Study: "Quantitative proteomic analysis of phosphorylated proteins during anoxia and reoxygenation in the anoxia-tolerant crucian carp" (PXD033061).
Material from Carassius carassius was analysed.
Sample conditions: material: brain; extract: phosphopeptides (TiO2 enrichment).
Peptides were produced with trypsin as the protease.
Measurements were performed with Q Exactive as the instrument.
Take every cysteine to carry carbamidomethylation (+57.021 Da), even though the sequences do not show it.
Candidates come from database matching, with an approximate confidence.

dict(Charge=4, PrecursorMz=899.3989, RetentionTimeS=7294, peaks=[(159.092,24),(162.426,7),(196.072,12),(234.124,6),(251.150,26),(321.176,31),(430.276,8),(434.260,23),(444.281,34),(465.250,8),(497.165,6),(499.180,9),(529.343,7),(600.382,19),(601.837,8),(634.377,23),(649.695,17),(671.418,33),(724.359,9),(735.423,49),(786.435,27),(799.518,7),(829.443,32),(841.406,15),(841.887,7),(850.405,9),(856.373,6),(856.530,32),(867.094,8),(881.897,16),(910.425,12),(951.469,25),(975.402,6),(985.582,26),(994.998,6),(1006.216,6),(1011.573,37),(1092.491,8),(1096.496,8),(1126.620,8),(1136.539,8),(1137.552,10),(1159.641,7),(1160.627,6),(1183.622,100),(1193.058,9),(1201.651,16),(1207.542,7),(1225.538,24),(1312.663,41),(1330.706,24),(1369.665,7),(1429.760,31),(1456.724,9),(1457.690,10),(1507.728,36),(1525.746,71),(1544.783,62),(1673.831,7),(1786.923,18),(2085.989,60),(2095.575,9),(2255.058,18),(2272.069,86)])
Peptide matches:
  LHKTEDGEWEWS(+79.97)DDELDVESEEGKAAVAALR - 0.99
Formula: C151H229N40O60P
Theoretical neutral mass: 3593.5835 Da
From protein: non-specific serine/threonine protein kinase (LOC113045871, A0A6P6JR82)
Protein positions: 328-358
Neutral mass: 3593.566 Da
Stretches of unproven order: L1-H2, K3-D6, G7-E8, S12-D13, S20-E21, A28-R31
Peak assignments: 159.092 = immonium W, 251.150 = b2, 430.276 = y4, 529.343 = y5, 600.382 = y6, 671.418 = y7, 724.359 = b6, 799.518 = y8, 829.443 = y16^2, 856.530 = y9, 910.425 = b8, 951.469 = y18^2, 975.402 = b24^3, 985.582 = y10, 1092.491 = y20^2, 1096.496 = b9, 1136.539 = y21-H3PO4^2, 1183.622 = y12-H2O, 1201.651 = y12, 1207.542 = b10-H2O, 1225.538 = b10, 1312.663 = y13-H2O, 1330.706 = y13, 1429.760 = y14, 1544.783 = y15, 1786.923 = y17, 2085.989 = y20-H3PO4, 2272.069 = y21-H3PO4